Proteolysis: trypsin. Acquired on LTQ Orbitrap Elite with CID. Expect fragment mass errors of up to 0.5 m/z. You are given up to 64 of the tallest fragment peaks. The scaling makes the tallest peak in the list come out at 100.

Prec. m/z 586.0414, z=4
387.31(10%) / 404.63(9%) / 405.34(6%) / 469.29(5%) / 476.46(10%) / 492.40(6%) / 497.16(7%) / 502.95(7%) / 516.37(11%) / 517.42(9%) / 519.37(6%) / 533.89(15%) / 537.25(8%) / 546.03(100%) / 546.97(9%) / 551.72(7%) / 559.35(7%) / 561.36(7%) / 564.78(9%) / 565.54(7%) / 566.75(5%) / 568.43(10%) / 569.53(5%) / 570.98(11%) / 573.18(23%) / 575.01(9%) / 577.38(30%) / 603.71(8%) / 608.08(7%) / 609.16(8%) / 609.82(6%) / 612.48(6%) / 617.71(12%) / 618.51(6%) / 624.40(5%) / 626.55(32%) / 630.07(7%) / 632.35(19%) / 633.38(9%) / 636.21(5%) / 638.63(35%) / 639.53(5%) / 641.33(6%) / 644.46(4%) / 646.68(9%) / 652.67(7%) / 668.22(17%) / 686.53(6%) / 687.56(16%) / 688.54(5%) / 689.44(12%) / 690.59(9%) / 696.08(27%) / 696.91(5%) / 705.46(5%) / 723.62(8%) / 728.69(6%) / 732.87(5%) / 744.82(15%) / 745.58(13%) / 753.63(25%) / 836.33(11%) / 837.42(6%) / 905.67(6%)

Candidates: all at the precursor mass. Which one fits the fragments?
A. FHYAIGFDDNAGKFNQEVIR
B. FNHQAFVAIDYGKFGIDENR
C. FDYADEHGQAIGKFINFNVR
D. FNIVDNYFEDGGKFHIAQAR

A - FHYAIGFDDNAGKFNQEVIR. Matching the b and y ions to the spectrum gives 24 for A, 6 for B, 11 for C and 3 for D.

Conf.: 99%
Peak labels: y3 (387.31) | b8(2+) (476.46) | y4 (516.37) | b4 (519.37) | b9(2+) (533.89) | y9(2+) (546.03) | y15(3+) (570.98) | b11(2+) (626.55) | b5 (632.35) | b5 iso1 (633.38) | y11(2+) (638.63) | y5 (644.46) | b6 (689.44) | y12(2+) (696.08) | y13(2+) (753.63)